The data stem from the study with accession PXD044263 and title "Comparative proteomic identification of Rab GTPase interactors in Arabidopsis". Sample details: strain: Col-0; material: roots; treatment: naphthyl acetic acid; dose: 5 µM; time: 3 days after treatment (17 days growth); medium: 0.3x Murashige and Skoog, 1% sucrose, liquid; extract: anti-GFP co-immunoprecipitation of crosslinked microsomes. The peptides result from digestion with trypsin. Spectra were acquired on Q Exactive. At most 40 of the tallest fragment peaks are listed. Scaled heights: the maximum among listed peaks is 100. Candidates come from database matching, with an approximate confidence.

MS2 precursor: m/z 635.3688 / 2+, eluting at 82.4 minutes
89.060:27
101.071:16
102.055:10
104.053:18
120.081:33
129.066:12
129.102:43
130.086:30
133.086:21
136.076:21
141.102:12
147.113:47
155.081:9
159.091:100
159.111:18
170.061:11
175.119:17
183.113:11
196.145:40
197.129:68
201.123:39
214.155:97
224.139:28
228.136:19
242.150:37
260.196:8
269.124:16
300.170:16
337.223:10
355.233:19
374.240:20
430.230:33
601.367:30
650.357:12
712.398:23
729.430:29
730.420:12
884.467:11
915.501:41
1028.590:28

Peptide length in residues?
The peptide has 10 residues.

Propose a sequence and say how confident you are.
* QLLWQNLNIK, probability 0.99

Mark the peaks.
[(159.091, "Imm-W"), (214.155, "a2"), (147.113, "y1"), (129.102, "y1-H2O"), (915.501, "y7"), (242.150, "b2"), (601.367, "y5"), (130.086, "y1-NH3"), (729.430, "y6"), (1028.590, "y8"), (224.139, "b2-H2O"), (712.398, "y6-NH3"), (374.240, "y3"), (228.136, "internal NL"), (355.233, "b3"), (300.170, "internal LW"), (101.071, "a1"), (337.223, "b3-H2O"), (260.196, "y2")]

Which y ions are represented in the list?
y1, y2, y3, y5, y6, y7 and y8.

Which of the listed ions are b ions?
b2 and b3.

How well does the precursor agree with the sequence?
Calculation gives m/z 635.3693, hence an error of -0.8 ppm.

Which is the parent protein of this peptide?
Hyperosmolality-gated Ca2+ permeable channel 3.1 (OSCA3.1, Q9C8G5), residues 346 to 355 (not unique: other genes encoding it, 2).